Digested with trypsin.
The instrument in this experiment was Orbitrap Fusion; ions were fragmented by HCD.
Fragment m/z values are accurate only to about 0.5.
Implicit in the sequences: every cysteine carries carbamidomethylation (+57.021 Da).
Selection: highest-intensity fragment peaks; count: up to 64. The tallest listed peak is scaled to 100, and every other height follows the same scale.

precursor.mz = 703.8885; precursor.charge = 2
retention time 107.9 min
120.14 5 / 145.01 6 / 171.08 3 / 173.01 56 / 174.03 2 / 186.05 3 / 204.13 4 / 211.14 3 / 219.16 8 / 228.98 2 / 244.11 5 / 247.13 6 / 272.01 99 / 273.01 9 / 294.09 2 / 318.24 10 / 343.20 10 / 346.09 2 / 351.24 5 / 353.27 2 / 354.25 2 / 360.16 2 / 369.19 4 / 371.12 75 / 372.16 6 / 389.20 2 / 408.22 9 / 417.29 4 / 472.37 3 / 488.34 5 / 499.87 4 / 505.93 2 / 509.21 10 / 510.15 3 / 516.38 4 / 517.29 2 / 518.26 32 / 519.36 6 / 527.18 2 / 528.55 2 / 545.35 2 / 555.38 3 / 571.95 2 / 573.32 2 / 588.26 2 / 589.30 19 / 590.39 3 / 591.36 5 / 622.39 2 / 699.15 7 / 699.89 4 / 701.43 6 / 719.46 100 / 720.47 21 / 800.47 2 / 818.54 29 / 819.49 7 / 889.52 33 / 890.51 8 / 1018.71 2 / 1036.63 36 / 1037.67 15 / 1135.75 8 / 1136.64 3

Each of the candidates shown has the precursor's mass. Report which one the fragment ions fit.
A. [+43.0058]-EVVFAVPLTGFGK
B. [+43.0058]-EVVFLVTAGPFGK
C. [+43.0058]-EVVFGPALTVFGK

Answer: A ([+43.0058]-EVVFAVPLTGFGK). Matched b and y ions: 16 for A, 10 for B and 9 for C.

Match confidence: strong, 90%
Fragment matches:
ion	m/z
y7	719.46
b2	272.01
b3	371.12
b1	173.01
y10	1036.63
y9	889.52
b4	518.26
y8	818.54
y7 iso1	720.47
b5	589.30
y10 iso1	1037.67
y5	509.21
a3	343.20
y4	408.22
y11	1135.75
y9 iso1	890.51
y8 iso1	819.49
b4 iso1	519.36
a1	145.01
b3 iso1	372.16
y7-H2O	701.43
immonium F	120.14
y3	351.24
a2	244.11
y2	204.13
y5 iso1	510.15
y11 iso1	1136.64
y2-H2O	186.05
b5 iso1	590.39
y10-H2O	1018.71
y8-H2O	800.47